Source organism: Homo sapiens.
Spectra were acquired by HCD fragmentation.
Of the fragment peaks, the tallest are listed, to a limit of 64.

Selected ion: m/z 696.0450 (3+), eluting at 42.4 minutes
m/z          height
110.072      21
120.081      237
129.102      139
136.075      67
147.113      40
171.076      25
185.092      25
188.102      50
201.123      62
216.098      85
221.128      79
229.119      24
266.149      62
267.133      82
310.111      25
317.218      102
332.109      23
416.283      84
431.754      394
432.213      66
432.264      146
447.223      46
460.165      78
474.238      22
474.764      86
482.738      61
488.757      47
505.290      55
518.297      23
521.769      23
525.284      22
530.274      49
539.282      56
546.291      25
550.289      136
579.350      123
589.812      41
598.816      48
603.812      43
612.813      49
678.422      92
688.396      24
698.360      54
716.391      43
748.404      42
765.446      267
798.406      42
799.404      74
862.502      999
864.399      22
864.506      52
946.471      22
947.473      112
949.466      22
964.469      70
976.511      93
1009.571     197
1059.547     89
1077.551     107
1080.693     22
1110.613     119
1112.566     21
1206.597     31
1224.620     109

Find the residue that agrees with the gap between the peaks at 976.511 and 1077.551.
The distance between the peaks is 101.040, which fits the residue mass of threonine (T), 101.048.

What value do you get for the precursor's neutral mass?
2085.113 Da, found by subtracting 1.00728 from the m/z and multiplying the difference by 3.

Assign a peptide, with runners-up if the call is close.
1. KFKNTEDITFPSVYVGLK | 99%

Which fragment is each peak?
120.08 imm(F), 129.10 y1-H2O, 136.08 imm(Y), 147.11 y1, 185.09 PS internal, 188.10 NT-CO internal, 201.12 DI-CO internal, 216.10 NT internal, 229.12 DI internal, 317.22 y3, 416.28 y4, 431.75 y8++, 432.21 b7++, 447.22 PSVY internal, 460.17 NTED internal, 488.76 b8++, 505.29 y9++, 530.27 b9-H2O++, 539.28 b9++, 546.29 PSVYV internal, 579.35 y5, 603.81 b10-H2O++, 612.81 b10++, 678.42 y6, 748.40 b6, 765.45 y7, 862.50 y8, 976.51 b8, 1009.57 y9, 1059.55 b9-H2O, 1077.55 b9, 1110.61 y10, 1206.60 b10-H2O, 1224.62 b10

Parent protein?
Tripartite motif-containing protein 16 (TRIM16, O95361), residues 287 to 304.

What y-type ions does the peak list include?
y1, y3, y4, y5, y6, y7, y8, y9 and y10.

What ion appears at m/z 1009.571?
The ion y9 gives the peak at m/z 1009.571; it corresponds to the last 9 residues (FPSVYVGLK), charge 1+.